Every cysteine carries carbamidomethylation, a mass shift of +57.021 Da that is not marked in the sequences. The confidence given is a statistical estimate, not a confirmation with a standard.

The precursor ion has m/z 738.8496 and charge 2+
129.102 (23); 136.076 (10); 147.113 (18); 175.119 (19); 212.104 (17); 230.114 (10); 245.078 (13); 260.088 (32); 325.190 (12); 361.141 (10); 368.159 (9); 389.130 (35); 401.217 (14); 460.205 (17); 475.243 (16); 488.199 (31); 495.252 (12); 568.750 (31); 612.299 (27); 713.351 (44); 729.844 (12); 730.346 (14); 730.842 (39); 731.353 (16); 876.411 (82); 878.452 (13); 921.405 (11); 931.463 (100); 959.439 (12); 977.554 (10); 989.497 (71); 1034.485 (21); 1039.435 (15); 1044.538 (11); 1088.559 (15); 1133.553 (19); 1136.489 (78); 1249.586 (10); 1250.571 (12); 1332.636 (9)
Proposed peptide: SGDEVIYTHWNR
Match confidence: 99%
PTMs: none
Explained intensity: 47%
Protein: C-type mannose receptor 2 (Mrc2, Q64449)
Species: Mus musculus
Order not fixed by the main ion series: S1-G2, W10-N11
Matched peaks:
129.102 (23) "?"; 136.076 (10) "immonium Y"; 147.113 (18) "?"; 175.119 (19) "y1"; 212.104 (17) "?"; 230.114 (10) "?"; 245.078 (13) "internal DE"; 260.088 (32) "b3"; 325.190 (12) "?"; 361.141 (10) "?"; 368.159 (9) "?"; 389.130 (35) "b4"; 401.217 (14) "?"; 460.205 (17) "a5"; 475.243 (16) "y3"; 488.199 (31) "b5"; 495.252 (12) "y7 2+"; 568.750 (31) "?"; 612.299 (27) "y4"; 713.351 (44) "y5"; 729.844 (12) "p-H2O 2+"; 730.346 (14) "p-H2O 2+ iso1"; 730.842 (39) "?"; 731.353 (16) "?"; 876.411 (82) "y6"; 878.452 (13) "?"; 921.405 (11) "?"; 931.463 (100) "?"; 959.439 (12) "?"; 977.554 (10) "?"; 989.497 (71) "y7"; 1034.485 (21) "?"; 1039.435 (15) "?"; 1044.538 (11) "?"; 1088.559 (15) "y8"; 1133.553 (19) "?"; 1136.489 (78) "?"; 1249.586 (10) "?"; 1250.571 (12) "?"; 1332.636 (9) "y10"

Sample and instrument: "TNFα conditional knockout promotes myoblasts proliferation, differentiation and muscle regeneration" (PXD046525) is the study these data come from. This one is from Mus musculus. Experimental condition: material: primary myoblasts; genotype: floxed control (Tnf flox); time: 2 days differentiation; extract: cytoplasmic protein fraction. The protease used was trypsin. Instrument: Orbitrap Exploris 480, HCD.